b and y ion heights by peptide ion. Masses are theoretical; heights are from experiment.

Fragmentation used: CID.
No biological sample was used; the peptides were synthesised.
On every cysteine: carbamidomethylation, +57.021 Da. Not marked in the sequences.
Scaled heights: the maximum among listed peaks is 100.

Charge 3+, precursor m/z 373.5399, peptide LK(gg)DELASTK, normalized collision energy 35
> 147.113 3 <y_1>;
> 203.618 14 <y_4(2+)>;
> 236.132 2 <b_3(2+)>;
> 248.160 3 <y_2>;
> 260.160 9 <y_5(2+)>;
> 300.653 11 <b_4(2+)>;
> 335.193 70 <y_3>;
> 356.229 9 <b_2>;
> 357.195 49 <b_5(2+)>;
> 382.195 3 <y_7(2+)>;
> 392.714 25 <b_6(2+)>;
> 406.230 100 <y_4>;
> 436.230 3 <b_7(2+)>;
> 471.256 4 <b_3>;
> 486.753 2 <b_8(2+)>;
> 503.264 14 <y_8(2+)>;
> 519.314 10 <y_5>;
> 600.299 23 <b_4>;
> 713.383 12 <b_5>;
> 763.383 1 <y_7>

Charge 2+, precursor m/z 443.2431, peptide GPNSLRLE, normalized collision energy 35
> 148.060 14 <y_1>;
> 155.081 16 <b_2>;
> 261.145 25 <y_2>;
> 269.124 10 <b_3>;
> 313.174 4 <b_6(2+)>;
> 356.156 29 <b_4>;
> 366.206 11 <y_6(2+)>;
> 369.716 12 <b_7(2+)>;
> 414.732 54 <y_7(2+)>;
> 417.246 84 <y_3>;
> 469.241 10 <b_5>;
> 530.330 100 <y_4>;
> 617.362 81 <y_5>;
> 625.342 34 <b_6>;
> 731.405 57 <y_6>;
> 738.426 34 <b_7>

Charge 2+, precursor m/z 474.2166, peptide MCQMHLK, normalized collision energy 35
> 147.113 7 <y_1>;
> 260.197 18 <y_2>;
> 292.078 34 <b_2>;
> 328.681 3 <y_5(2+)>;
> 344.622 2 <b_5(2+)>;
> 397.256 18 <y_3>;
> 401.164 2 <b_6(2+)>;
> 408.696 57 <y_6(2+)>;
> 420.137 15 <b_3>;
> 528.296 28 <y_4>;
> 551.177 5 <b_4>;
> 656.355 100 <y_5>;
> 688.236 27 <b_5>;
> 801.320 36 <b_6>;
> 816.385 50 <y_6>

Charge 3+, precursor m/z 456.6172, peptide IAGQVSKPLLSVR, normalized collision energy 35
> 185.128 9 <b_2>;
> 242.150 1 <b_3>;
> 342.706 7 <b_7(2+)>;
> 361.219 3 <y_3>;
> 370.208 3 <b_4>;
> 406.771 2 <y_7(2+)>;
> 447.774 6 <b_9(2+)>;
> 450.287 3 <y_8(2+)>;
> 469.277 2 <b_5>;
> 474.303 3 <y_4>;
> 499.821 15 <y_9(2+)>;
> 504.316 2 <b_10(2+)>;
> 556.309 2 <b_6>;
> 563.851 2 <y_10(2+)>;
> 592.362 100 <y_11(2+)>;
> 627.880 43 <y_12(2+)>;
> 684.440 10 <y_6>

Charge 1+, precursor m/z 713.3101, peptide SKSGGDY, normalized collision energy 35
> 216.134 8 <b_2>;
> 297.108 8 <y_2>;
> 303.166 10 <b_3>;
> 354.130 3 <y_3>;
> 360.188 5 <b_4>;
> 411.151 1 <y_4>;
> 417.209 11 <b_5>;
> 498.183 42 <y_5>;
> 532.236 100 <b_6>;
> 626.278 6 <y_6>